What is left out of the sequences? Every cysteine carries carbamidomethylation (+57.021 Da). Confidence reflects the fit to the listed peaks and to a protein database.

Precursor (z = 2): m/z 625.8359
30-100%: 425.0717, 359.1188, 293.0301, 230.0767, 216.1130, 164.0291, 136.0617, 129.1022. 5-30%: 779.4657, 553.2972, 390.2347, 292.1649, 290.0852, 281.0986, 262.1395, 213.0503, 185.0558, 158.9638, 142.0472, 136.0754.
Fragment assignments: 262.1395: y2 +DK | 390.2347: y3 +K | 553.2972: y4 +Y | 779.4657: y6 +LI | 230.0767: b2 +DN | 359.1188: b3 +E | 129.1022: y1-H2O | 213.0503: b2-NH3 | 136.0754: immonium Y
Possible sequences:
* DNELLIYKDK, 99%
Mods: none; Chemical formula: C56H91N13O19; Explained intensity: 42%; Order not fixed by the main ion series: D1-N2, D9-K10

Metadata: The material is from Rattus norvegicus. The study defines the protein composition of scent marks deposited by female rats and compares it with voided urine and clitoral gland extracts to identify the tissue origin of scent proteins. Samples come from Brown Norway and Wistar Han laboratory females and from wild-caught females, and were analysed by label-free quantitative proteomics. Sample conditions: method: nanoLC-MS/MS, data-dependent acquisition, label-free. Protein cleavage by trypsin.